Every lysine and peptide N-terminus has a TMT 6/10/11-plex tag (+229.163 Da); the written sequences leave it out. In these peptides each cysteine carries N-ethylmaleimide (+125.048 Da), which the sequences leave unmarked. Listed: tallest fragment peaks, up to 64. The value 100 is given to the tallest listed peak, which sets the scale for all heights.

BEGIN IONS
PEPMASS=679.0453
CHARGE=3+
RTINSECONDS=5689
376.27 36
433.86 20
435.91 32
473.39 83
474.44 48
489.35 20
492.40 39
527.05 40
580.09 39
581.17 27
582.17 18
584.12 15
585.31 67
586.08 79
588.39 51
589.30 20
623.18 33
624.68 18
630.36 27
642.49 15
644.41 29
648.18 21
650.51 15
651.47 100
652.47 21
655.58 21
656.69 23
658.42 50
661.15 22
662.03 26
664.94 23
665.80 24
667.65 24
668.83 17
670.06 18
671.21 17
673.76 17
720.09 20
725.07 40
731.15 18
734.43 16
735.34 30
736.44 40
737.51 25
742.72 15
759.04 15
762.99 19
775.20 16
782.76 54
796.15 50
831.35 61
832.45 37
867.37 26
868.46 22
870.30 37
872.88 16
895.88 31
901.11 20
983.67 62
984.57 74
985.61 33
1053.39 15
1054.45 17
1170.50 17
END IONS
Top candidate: INTLQAIWMM[Oxidation]DPK (0.80) or INTLQAIWM[Oxidation]MDPK (0.20)
The site of the modification is ambiguous.
Measured neutral mass: 2034.114 Da
Fragment matches for the leading candidate:
  376.27 y1
  473.39 y2
  588.39 y3
  735.34 y4
  433.86 y5++
  527.05 y6++
  435.91 b6++
  983.67 b7
  492.40 b7++
  585.31 b8++
  589.30 y3 isotope

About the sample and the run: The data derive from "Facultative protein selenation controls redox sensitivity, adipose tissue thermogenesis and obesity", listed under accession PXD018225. Sample: Mus musculus. Enzyme used for proteolysis: trypsin. Instrument and fragmentation method: LTQ Orbitrap Velos, CID. MS2 resolution: low (0.5 m/z tolerance).